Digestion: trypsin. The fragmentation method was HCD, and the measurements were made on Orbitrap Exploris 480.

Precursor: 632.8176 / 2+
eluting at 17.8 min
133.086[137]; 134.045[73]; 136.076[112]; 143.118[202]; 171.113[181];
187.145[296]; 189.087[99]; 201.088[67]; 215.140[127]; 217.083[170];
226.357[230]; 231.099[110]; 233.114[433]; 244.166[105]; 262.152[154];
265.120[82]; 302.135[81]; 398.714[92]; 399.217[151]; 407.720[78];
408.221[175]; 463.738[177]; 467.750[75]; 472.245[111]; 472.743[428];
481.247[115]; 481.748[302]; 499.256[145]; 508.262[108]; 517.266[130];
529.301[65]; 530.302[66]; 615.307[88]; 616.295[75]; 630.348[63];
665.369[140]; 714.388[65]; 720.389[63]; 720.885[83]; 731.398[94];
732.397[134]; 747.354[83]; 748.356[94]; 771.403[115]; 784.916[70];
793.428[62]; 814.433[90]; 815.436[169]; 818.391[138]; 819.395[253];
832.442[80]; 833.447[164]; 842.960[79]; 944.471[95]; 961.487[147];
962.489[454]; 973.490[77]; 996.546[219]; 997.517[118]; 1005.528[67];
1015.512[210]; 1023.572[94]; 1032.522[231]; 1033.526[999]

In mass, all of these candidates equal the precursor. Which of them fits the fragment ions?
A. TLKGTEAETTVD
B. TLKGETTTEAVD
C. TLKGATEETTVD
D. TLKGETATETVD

(B)

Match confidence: 99%
What each peak is: 134.045 y1, 233.114 y2, 215.140 b2, 529.301 b5, 630.348 b6, 731.398 b7, 832.442 b8, 961.487 b9, 481.247 b9++, 1032.522 b10, 814.433 b8-H2O, 407.720 b8-H2O++, 472.245 b9-H2O++, 187.145 a2, 302.135 internal TEA